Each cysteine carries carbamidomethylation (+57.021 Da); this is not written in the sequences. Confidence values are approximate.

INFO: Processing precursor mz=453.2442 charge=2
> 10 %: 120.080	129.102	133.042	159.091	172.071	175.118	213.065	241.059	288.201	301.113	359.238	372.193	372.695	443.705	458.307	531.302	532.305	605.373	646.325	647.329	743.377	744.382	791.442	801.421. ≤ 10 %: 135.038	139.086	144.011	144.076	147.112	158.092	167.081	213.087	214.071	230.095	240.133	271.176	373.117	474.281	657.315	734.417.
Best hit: NGEFVAIR (0.99)
Calculated monoisotopic mass: 904.4767 Da; Precursor mass error: -3.1 ppm; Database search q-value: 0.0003; Species: Caenorhabditis elegans; Observed mass: 904.474 Da; Order not shown by the fragments: none
Peak assignments: {"imm F": 120.080, "a2": 144.076, "y1-NH3": 158.092, "b2": 172.071, "y1": 175.118, "y2-NH3": 271.176, "y2": 288.201, "b3": 301.113, "y3": 359.238, "y4": 458.307, "y5": 605.373, "y6": 734.417, "y7": 791.442}

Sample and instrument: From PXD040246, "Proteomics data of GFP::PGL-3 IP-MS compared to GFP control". Organism of origin: Caenorhabditis elegans. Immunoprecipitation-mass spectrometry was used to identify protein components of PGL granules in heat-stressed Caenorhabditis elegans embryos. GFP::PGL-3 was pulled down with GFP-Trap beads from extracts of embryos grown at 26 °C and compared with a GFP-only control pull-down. The sample: material: embryos; treatment: heat stress (26 °C); extract: GFP-Trap immunoprecipitation. The protease used was trypsin. Fragmentation: HCD; instrument: Orbitrap Exploris 480.